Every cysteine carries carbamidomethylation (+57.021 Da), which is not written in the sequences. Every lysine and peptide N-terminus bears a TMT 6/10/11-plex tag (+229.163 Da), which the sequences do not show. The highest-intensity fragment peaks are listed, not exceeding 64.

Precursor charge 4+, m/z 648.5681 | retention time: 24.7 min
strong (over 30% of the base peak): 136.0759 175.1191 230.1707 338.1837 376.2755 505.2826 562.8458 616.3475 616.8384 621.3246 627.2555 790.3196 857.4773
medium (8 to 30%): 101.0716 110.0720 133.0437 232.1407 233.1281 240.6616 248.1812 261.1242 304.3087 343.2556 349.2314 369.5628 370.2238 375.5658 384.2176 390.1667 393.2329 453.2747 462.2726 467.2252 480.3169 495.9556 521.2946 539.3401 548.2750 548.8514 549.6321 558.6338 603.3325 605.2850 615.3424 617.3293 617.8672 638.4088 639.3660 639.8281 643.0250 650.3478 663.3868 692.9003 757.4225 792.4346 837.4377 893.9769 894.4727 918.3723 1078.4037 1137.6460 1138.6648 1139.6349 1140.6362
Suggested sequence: IHTGEKPYECQYCEYR (confidence 0.99)
PTMs: only the fixed ones
Molecular formula: C108[13C]8H173N27[15N]2O34S2
Monoisotopic mass: 2590.2350 Da
Explained intensity: 52%
Bond coverage: 12 of 15
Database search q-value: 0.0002
Order taken from the database: T3-E5, P7-Y8
Annotation: immonium Q = 101.0716; immonium H = 110.0720; immonium C(cam) = 133.0437; immonium Y = 136.0759; y1+ = 175.1191; whole tag = 230.1707; PY-CO internal = 233.1281; b2++ = 240.6616; PY internal = 261.1242; y2+ = 338.1837; b1+ = 343.2556; b6+++ = 375.5658; b5++ = 384.2176; PYE internal = 390.1667; b8+++ = 462.2726; y3+ = 467.2252; b2+ = 480.3169; b9+++ = 505.2826; b10+++ = 558.6338; b6++ = 562.8458; y4+ = 627.2555; b8++ = 692.9003; b9++ = 757.4225; y5+ = 790.3196; b10++ = 837.4377; y6+ = 918.3723; y7+ = 1078.4037

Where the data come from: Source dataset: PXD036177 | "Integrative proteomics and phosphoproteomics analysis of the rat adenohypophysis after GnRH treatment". Taxon: Rattus norvegicus. Conditions of this sample: material: adenohypophysis; multiplexed conditions: negative control and GnRH (gonadorelin) treated. The proteins had been digested by trypsin. The mass spectrometer used was Q Exactive HF, with HCD as the fragmentation method.